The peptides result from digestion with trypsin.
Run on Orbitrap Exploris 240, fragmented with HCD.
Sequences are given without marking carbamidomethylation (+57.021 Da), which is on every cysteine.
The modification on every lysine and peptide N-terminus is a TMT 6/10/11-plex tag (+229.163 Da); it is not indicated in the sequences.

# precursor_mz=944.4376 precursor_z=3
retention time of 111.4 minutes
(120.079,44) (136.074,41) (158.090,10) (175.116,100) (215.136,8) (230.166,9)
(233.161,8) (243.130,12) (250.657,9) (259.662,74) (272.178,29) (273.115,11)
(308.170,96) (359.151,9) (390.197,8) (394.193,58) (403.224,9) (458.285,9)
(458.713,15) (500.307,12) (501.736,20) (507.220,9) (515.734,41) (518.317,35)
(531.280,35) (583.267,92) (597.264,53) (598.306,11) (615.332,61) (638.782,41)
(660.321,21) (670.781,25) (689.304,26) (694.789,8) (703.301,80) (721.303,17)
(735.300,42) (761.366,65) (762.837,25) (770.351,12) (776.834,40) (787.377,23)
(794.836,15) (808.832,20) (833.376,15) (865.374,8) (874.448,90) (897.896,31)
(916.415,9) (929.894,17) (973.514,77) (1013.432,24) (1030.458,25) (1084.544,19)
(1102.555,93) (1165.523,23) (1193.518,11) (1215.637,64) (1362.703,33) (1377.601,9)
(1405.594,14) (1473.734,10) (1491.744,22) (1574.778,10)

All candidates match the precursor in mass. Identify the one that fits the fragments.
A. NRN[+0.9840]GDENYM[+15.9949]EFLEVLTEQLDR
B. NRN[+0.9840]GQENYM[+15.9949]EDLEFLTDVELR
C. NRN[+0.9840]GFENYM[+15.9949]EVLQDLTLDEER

The answer is A. Totals of matched b and y ions: 28 for A, 5 for B and 5 for C.

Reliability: 0.99
Labelled peaks: y1 +R = 175.116, y3 +LD = 403.224, y4 +Q = 531.280, y5 +E = 660.321, y6 +T = 761.366, y7 +L = 874.448, y8 +V = 973.514, y9 +E = 1102.555, y10 +L = 1215.637, y11 +F = 1362.703, y12 +E = 1491.744, b2 +NR = 500.307, b2++ = 250.657, b3 +N[+0.9840] = 615.332, b3++ = 308.170, b5 +GD = 787.377, b5++ = 394.193, b6 +E = 916.415, b6++ = 458.713, b7 +N = 1030.458, b7++ = 515.734, b8 +Y = 1193.518, b8++ = 597.264, b9++ +M[+15.9949] = 670.781, b10++ +E = 735.300, b11++ +F = 808.832, b12++ +L = 865.374, b13++ +E = 929.894, y1-NH3 = 158.090, y2-NH3 = 273.115, y9-H2O = 1084.544, y12-H2O = 1473.734, y13-CH4SO = 1574.778, b3-NH3 = 598.306, b5-NH3 = 770.351, b7-NH3 = 1013.432, b7-NH3++ = 507.220, b10-CH4SO = 1405.594, a8 = 1165.523, internal-LT = 215.136, internal-LE = 243.130, internal-TEQ = 359.151, internal-EFL = 390.197, immonium F = 120.079, immonium Y = 136.074, whole tag = 230.166